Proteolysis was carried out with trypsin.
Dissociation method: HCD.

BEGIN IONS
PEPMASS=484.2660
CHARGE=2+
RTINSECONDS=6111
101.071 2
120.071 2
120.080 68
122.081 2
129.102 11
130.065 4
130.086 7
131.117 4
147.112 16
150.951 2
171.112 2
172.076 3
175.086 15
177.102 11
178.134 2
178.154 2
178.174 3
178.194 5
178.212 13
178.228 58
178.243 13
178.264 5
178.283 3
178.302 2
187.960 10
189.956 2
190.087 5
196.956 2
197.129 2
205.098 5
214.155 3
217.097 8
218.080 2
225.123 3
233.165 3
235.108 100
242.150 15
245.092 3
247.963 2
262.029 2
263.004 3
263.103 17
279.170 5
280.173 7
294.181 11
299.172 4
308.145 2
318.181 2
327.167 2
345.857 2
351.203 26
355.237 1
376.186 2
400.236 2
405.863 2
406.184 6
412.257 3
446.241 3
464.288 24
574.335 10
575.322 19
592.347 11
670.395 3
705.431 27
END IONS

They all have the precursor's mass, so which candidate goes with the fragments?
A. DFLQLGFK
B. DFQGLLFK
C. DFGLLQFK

Chosen: A (DFLQLGFK). Totals of matched b and y ions: 8 for A, 4 for B and 4 for C.

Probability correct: 99%
Peak identities: 101.071 -> immonium Q; 120.080 -> immonium F; 129.102 -> y1-H2O; 130.086 -> y1-NH3; 147.112 -> y1; 171.112 -> internal LG; 177.102 -> internal GF-CO; 205.098 -> internal GF; 214.155 -> internal LQ-CO; 235.108 -> a2; 242.150 -> internal LQ; 245.092 -> b2-H2O; 263.103 -> b2; 294.181 -> y2; 299.172 -> internal QLG; 318.181 -> internal LGF; 351.203 -> y3; 355.237 -> internal LQL; 376.186 -> b3; 412.257 -> internal LQLG; 446.241 -> internal QLGF; 464.288 -> y4; 575.322 -> y5-NH3; 592.347 -> y5; 705.431 -> y6